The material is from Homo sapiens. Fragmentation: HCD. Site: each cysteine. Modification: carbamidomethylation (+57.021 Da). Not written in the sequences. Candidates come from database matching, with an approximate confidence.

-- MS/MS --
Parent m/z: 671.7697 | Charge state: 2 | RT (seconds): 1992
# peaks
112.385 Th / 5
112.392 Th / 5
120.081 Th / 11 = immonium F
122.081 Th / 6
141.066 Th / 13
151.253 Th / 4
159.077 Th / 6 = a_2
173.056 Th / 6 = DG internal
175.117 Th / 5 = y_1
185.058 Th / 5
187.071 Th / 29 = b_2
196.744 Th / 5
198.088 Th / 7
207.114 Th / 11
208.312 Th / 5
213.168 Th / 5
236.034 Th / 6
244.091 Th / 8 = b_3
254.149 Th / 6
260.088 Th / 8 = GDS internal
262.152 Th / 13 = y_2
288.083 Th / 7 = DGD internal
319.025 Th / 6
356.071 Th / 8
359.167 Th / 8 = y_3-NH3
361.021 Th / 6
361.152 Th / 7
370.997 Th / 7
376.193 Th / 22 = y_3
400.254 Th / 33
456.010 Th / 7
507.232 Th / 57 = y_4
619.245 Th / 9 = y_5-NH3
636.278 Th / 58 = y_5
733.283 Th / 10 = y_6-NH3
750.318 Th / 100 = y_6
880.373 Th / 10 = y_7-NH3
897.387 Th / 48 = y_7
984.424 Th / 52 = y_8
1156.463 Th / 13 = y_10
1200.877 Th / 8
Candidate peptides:
- ADGDSFNEMNSR - 99%
Modified residues: none
Elemental formula: C52H79N17O23S
Monoisotopic mass: 1341.5255 Da
Share of listed intensity explained: 75%
Bonds covered: 10 of 11
Protein: Armadillo repeat-containing protein 1 (ARMC1, Q9NVT9)
Residues: 116-127
Protein's organism: Homo sapiens
Residues the ladder does not order: A1-D2